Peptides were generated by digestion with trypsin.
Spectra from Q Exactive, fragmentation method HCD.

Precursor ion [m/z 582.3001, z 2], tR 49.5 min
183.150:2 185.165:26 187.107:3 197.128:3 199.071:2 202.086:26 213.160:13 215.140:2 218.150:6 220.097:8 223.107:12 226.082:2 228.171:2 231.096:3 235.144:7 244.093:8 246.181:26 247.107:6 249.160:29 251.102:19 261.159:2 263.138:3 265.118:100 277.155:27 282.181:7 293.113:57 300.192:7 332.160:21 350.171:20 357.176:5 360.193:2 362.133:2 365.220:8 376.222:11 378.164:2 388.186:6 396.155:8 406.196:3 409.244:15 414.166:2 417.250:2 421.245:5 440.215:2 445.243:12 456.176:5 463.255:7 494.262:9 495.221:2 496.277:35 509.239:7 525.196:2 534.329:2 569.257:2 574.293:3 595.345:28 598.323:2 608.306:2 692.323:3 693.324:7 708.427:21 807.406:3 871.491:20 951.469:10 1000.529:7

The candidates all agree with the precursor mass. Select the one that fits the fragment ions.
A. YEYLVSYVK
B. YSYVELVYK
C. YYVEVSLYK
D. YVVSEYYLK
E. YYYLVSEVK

Answer A: YEYLVSYVK. Series b and y, matched ions: 10 for A, 4 for B, 1 for C, 2 for D and 2 for E.

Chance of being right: 90%
Ions assigned: a2 = 265.118, b2 = 293.113, y4 = 496.277, int(YL-CO) = 249.160, y5 = 595.345, int(YL) = 277.155, int(LV-CO) = 185.165, y2 = 246.181, y6 = 708.427, int(VSY-H2O) = 332.160, y7 = 871.491, int(VSY) = 350.171, int(SY) = 251.102, y3 = 409.244, int(LV) = 213.160, int(SY-CO) = 223.107, int(YLV) = 376.222, int(YV-CO) = 235.144, int(LVS) = 300.192, y8 = 1000.529, int(LVS-H2O) = 282.181, int(YLVS) = 463.255, int(EYL-H2O) = 388.186, b3 = 456.176, int(EYL) = 406.196, int(YV) = 263.138, int(VS) = 187.107, y2-H2O = 228.171, b4 = 569.257